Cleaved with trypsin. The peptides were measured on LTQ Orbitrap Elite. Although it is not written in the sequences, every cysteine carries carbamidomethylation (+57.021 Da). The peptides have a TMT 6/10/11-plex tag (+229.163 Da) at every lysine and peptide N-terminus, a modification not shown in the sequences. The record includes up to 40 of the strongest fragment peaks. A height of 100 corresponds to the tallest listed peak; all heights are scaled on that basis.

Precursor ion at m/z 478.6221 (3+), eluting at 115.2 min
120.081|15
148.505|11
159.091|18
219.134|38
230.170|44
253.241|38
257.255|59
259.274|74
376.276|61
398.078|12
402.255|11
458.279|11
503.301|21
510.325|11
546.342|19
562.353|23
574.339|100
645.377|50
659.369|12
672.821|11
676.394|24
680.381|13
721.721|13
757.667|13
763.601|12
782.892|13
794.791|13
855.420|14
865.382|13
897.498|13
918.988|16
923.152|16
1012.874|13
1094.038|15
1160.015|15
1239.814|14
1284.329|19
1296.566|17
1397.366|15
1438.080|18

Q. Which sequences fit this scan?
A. ATTAALNWK
Chance of being right: 99%

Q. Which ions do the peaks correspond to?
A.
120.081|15 n/a
148.505|11 n/a
159.091|18 immonium W
219.134|38 n/a
230.170|44 whole tag
253.241|38 n/a
257.255|59 n/a
259.274|74 n/a
376.276|61 y1
398.078|12 n/a
402.255|11 b2
458.279|11 n/a
503.301|21 b3
510.325|11 n/a
546.342|19 a4
562.353|23 y2
574.339|100 b4
645.377|50 b5
659.369|12 y3-NH3
672.821|11 n/a
676.394|24 y3
680.381|13 n/a
721.721|13 n/a
757.667|13 n/a
763.601|12 n/a
782.892|13 n/a
794.791|13 n/a
855.420|14 n/a
865.382|13 n/a
897.498|13 n/a
918.988|16 n/a
923.152|16 n/a
1012.874|13 n/a
1094.038|15 n/a
1160.015|15 n/a
1239.814|14 n/a
1284.329|19 n/a
1296.566|17 n/a
1397.366|15 n/a
1438.080|18 n/a

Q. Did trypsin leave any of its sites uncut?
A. No missed cleavages.

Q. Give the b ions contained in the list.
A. b2, b3, b4 and b5.

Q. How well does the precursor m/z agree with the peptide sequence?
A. With a calculated m/z of 478.6221, the error comes to +0.1 ppm.

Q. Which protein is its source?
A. Sulfotransferase domain-containing protein (MGAL_10B039378, A0A8B6GB56), residues 241 to 249.